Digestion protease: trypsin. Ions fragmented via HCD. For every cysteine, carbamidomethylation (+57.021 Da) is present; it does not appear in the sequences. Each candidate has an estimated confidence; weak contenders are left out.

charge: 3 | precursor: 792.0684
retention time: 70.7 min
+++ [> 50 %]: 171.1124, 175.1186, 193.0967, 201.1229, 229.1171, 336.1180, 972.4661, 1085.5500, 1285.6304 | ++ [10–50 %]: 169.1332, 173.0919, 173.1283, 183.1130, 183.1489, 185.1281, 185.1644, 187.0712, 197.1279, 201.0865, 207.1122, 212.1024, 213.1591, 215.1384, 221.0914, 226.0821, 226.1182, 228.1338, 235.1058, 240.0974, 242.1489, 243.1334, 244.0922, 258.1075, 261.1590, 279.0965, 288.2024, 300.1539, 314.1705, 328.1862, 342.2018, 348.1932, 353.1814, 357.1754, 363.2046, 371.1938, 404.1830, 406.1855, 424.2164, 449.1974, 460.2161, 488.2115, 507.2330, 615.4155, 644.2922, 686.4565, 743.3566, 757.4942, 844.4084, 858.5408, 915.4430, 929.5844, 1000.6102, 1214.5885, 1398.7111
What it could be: {"GIGYDIVEELAELGATVHTCAR": 0.90}
Theoretical neutral mass: 2373.1635 Da; Error: +8.4 ppm; Explained intensity: 42%; Neutral mass: 2373.183 Da; Order not shown by the fragments: G1-I2, Y4-E9, C20-A21
Fragment assignments: b2 171.1124; y1 175.1186; b3 228.1338; int(LGA) 242.1489; int(ELG) 300.1539; int(ELA) 314.1705; int(DIV) 328.1862; int(GYD) 336.1180; int(IVE) 342.2018; int(AELG) 371.1938; y3 406.1855; b5-H2O 488.2115; y4 507.2330; y5 644.2922; y6 743.3566; y7 844.4084; y8 915.4430; y9 972.4661; y10 1085.5500; y11 1214.5885; y12 1285.6304; y13 1398.7111